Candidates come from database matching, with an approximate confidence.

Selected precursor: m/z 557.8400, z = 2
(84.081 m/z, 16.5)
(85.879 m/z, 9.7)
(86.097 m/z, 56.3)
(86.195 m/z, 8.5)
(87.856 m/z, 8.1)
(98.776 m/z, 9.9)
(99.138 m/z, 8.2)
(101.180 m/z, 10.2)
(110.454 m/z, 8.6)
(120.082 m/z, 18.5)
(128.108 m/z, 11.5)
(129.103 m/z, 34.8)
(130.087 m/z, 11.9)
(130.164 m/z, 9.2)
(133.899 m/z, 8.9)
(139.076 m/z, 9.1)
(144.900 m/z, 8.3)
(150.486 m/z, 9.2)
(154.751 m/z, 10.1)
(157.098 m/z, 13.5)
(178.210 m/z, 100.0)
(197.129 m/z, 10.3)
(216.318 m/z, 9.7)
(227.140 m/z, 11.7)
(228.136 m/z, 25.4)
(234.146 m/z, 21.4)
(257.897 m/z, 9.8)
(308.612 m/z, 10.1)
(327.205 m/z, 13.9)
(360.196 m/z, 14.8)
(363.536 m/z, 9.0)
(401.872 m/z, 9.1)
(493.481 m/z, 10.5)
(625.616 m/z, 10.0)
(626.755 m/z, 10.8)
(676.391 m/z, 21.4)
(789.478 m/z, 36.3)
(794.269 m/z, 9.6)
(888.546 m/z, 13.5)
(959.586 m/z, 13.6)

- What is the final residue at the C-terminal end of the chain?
  K, lysine.

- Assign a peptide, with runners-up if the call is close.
  (+42.01)-IAVLESLLSK (confidence 0.99)

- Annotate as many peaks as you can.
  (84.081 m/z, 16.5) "immonium K-NH3"
(85.879 m/z, 9.7) "unassigned"
(86.097 m/z, 56.3) "immonium L/I"
(86.195 m/z, 8.5) "unassigned"
(87.856 m/z, 8.1) "unassigned"
(98.776 m/z, 9.9) "unassigned"
(99.138 m/z, 8.2) "unassigned"
(101.180 m/z, 10.2) "unassigned"
(110.454 m/z, 8.6) "unassigned"
(120.082 m/z, 18.5) "unassigned"
(128.108 m/z, 11.5) "a1+"
(129.103 m/z, 34.8) "y1-H2O+"
(130.087 m/z, 11.9) "y1-NH3+"
(130.164 m/z, 9.2) "unassigned"
(133.899 m/z, 8.9) "unassigned"
(139.076 m/z, 9.1) "unassigned"
(144.900 m/z, 8.3) "unassigned"
(150.486 m/z, 9.2) "unassigned"
(154.751 m/z, 10.1) "unassigned"
(157.098 m/z, 13.5) "unassigned"
(178.210 m/z, 100.0) "unassigned"
(197.129 m/z, 10.3) "unassigned"
(216.318 m/z, 9.7) "unassigned"
(227.140 m/z, 11.7) "b2+"
(228.136 m/z, 25.4) "unassigned"
(234.146 m/z, 21.4) "y2+"
(257.897 m/z, 9.8) "unassigned"
(308.612 m/z, 10.1) "unassigned"
(327.205 m/z, 13.9) "unassigned"
(360.196 m/z, 14.8) "unassigned"
(363.536 m/z, 9.0) "unassigned"
(401.872 m/z, 9.1) "unassigned"
(493.481 m/z, 10.5) "unassigned"
(625.616 m/z, 10.0) "unassigned"
(626.755 m/z, 10.8) "unassigned"
(676.391 m/z, 21.4) "y6+"
(789.478 m/z, 36.3) "y7+"
(794.269 m/z, 9.6) "unassigned"
(888.546 m/z, 13.5) "y8+"
(959.586 m/z, 13.6) "y9+"

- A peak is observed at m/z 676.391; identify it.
  The signal at m/z 676.391 corresponds to y6+, namely the last 6 residues (ESLLSK), charge 1+.

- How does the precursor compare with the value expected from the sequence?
  Expected m/z 557.8395; deviation +0.8 ppm.

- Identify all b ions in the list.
  b2.

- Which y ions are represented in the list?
  y2, y6, y7, y8 and y9.